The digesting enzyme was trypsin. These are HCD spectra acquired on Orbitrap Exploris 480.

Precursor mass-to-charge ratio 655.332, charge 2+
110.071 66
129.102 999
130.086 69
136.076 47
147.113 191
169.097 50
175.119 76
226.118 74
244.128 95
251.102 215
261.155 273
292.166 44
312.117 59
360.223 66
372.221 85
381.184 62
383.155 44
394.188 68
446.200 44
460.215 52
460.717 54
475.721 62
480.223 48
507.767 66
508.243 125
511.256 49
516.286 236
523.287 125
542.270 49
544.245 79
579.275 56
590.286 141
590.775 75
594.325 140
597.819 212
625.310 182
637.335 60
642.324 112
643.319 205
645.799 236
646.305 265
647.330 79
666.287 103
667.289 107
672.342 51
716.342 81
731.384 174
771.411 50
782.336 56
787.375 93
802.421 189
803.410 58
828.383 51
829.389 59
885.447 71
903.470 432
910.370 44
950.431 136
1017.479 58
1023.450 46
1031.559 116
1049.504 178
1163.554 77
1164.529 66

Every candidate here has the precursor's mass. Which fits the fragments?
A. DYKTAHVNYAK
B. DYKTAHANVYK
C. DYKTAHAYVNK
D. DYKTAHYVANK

C = DYKTAHAYVNK. b and y ions that find a matching peak: 12 for A, 15 for B, 20 for C and 14 for D.

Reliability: 0.99
Marked peaks: 110.071 is Imm-H, 129.102 is y1-H2O+, 130.086 is y1-NH3+, 136.076 is Imm-Y, 147.113 is y1+, 244.128 is y2-NH3+, 251.102 is a2+, 261.155 is y2+, 292.166 is internal YK, 360.223 is y3+, 394.188 is b7++, 475.721 is b8++, 507.767 is y9-NH3++, 508.243 is b4+, 516.286 is y9++, 523.287 is y4+, 579.275 is b5+, 594.325 is y5+, 597.819 is y10++, 716.342 is b6+, 731.384 is y6+, 787.375 is b7+, 802.421 is y7+, 885.447 is y8-H2O+, 903.470 is y8+, 950.431 is b8+, 1031.559 is y9+, 1049.504 is b9+, 1163.554 is b10+